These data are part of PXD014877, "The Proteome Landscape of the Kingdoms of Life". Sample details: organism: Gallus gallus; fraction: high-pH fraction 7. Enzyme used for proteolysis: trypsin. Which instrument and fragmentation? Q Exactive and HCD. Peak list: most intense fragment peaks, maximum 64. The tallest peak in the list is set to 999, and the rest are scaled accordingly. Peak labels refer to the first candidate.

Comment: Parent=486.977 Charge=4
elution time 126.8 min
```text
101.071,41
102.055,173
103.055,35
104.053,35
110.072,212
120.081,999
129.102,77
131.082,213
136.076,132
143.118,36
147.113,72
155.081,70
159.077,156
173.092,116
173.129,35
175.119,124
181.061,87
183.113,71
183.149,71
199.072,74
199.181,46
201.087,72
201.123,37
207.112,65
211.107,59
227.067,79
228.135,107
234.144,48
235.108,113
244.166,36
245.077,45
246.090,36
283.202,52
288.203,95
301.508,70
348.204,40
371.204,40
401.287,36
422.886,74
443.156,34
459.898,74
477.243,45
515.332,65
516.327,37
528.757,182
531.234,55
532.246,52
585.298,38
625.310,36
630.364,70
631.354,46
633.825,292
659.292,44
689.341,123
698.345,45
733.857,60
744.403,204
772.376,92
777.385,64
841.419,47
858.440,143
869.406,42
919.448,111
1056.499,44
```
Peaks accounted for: 147.11 (y1+) | 234.14 (y2+) | 371.20 (y3+) | 531.23 (y4+) | 659.29 (y5+) | 772.38 (y6+) | 919.45 (y7+) | 1056.50 (y8+) | 528.76 (y8++) | 585.30 (y9++) | 633.83 (y10++) | 422.89 (y10+++) | 698.35 (y11++) | 733.86 (y12++) | 777.39 (y13++) | 245.08 (b2+) | 129.10 (y1-H2O+) | 625.31 (y10-NH3++) | 689.34 (y11-H2O++) | 227.07 (b2-H2O+) | 102.06 (a1+) | 131.08 (int. SA-CO) | 159.08 (int. SA) | 173.09 (int. AE-CO) | 201.09 (int. AE) | 207.11 (int. FS-CO) | 235.11 (int. FS) | 348.20 (int. PLH) | 477.24 (int. EPLH) | 101.07 (Q immonium) | 110.07 (H immonium) | 120.08 (F immonium)
Shortlist:
1. EDFSAEPLHFLQC[Carbamidomethyl]HSK (prob. 0.99)
Modifications: carbamidomethylation on C13
Intensity explained: 64%
Cleavages seen: 14 of 15
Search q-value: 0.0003
Taxon: Gallus gallus